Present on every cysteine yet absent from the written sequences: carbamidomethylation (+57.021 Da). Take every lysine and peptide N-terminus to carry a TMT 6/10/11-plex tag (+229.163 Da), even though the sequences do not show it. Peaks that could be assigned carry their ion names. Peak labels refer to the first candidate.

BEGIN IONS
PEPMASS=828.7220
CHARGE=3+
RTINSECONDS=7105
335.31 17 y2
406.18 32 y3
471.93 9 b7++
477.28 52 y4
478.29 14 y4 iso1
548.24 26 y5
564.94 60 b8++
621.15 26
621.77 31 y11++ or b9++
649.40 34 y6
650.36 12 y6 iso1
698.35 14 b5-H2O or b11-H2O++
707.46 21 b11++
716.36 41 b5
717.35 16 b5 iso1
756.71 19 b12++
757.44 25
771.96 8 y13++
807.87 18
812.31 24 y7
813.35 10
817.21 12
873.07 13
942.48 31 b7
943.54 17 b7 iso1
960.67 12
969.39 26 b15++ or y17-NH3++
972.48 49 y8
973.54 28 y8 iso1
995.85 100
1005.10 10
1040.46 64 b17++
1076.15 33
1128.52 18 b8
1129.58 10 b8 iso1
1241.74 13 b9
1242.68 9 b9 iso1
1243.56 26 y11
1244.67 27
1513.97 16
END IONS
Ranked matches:
  SVDANPEWLGDVCYTAAACR, probability 99%
PTMs: only the fixed ones
Formula: C103[13C]4H163N28[15N]O35S2
Monoisotopic mass: 2483.1412 Da
Precursor mass error: +1.2 ppm
Explained intensity: 70%
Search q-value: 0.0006
Source protein: Narbonolide/10-deoxymethynolide synthase PikA1 (PAPYR_8948, A0ABQ8U9J5)
Organism: Paratrimastix pyriformis
Precursor neutral mass: 2483.144 Da
Specificity: one end was not made by the enzyme
Stretches of unproven order: S1-N5, P6-E7, G10-D11, C19-R20

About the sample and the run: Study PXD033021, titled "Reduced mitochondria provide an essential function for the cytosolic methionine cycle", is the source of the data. The sample is from Paratrimastix pyriformis. Enzyme: trypsin. Fragment spectra were generated by CID and measured on Orbitrap Fusion. MS2 resolution: low (0.5 m/z tolerance).